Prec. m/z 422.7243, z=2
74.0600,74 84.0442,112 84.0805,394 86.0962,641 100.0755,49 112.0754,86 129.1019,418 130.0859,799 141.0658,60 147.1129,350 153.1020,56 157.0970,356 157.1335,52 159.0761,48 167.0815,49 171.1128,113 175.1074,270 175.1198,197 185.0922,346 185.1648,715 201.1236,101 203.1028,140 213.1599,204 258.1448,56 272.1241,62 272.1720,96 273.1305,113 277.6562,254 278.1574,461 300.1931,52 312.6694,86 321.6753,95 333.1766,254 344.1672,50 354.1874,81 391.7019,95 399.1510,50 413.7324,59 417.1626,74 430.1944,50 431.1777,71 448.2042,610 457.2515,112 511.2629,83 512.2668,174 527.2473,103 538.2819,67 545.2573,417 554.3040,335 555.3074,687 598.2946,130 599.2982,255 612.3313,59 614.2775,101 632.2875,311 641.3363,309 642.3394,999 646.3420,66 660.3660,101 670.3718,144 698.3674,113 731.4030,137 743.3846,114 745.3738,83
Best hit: VLSPN[Deamidated]GEK
Estimated probability: 99%
Mods: deamidation on N5
Error: +0.3 ppm
Matched intensity: 46%
Bond coverage: 6 of 7
From protein: PROP1-like PPR domain-containing protein (KIW84_074136, A0A9D4ZY80)
Organism: Pisum sativum
Neutral mass: 843.434 Da
Explained peaks: 147.1129 = y1; 333.1766 = y3; 448.2042 = y4; 545.2573 = y5; 273.1305 = y5²⁺; 632.2875 = y6; 745.3738 = y7; 213.1599 = b2; 300.1931 = b3; 512.2668 = b5; 129.1019 = y1-H2O; 130.0859 = y1-NH3; 258.1448 = y2-H2O; 430.1944 = y4-H2O; 431.1777 = y4-NH3; 527.2473 = y5-H2O; 614.2775 = y6-H2O; 185.1648 = a2; 399.1510 = internal PN[Deamidated]GE; 84.0442 = Imm-E-H2O; 84.0805 = Imm-K-NH3; 86.0962 = Imm-L/I

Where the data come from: This one is from Lathyrus oleraceus. The sample: material: chloroplast membrane fraction; extract: sucrose gradient membrane fraction, in-gel tryptic digest. The proteins had been digested by trypsin. The spectra were recorded on Orbitrap Eclipse.